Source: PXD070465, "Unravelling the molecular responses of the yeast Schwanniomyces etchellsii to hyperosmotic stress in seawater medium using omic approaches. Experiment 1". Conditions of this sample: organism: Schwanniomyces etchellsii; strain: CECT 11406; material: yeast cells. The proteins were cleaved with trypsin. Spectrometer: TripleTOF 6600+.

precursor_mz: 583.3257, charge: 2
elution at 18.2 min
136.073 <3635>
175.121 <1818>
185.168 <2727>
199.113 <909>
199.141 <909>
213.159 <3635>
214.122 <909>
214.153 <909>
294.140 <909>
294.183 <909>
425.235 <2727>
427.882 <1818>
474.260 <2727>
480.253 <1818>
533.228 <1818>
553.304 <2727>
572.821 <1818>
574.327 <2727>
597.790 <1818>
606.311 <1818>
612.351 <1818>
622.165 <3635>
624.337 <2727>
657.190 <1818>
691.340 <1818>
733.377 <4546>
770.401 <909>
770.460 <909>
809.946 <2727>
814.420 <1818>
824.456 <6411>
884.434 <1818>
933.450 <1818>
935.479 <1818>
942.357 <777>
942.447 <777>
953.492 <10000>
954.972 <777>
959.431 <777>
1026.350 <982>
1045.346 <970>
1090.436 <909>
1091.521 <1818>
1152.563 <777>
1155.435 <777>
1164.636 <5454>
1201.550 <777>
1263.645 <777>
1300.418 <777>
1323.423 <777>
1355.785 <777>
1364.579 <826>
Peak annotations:
185.168  a2
213.159  b2
425.235  b4-18
553.304  y5
574.327  prec-18^2
624.337  y6
824.456  y8
935.479  y9-18
953.492  y9
Peptide candidates:
* VLETVATFSAK (0.90)
Molecular formula: C53H88N12O17; Calculated monoisotopic mass: 1164.6390 Da; Intensity explained: 34%; Cleavages seen: 4 of 10; Neutral mass: 1164.637 Da; Stretches of unproven order: V1-L2, T4-V5, T7-K11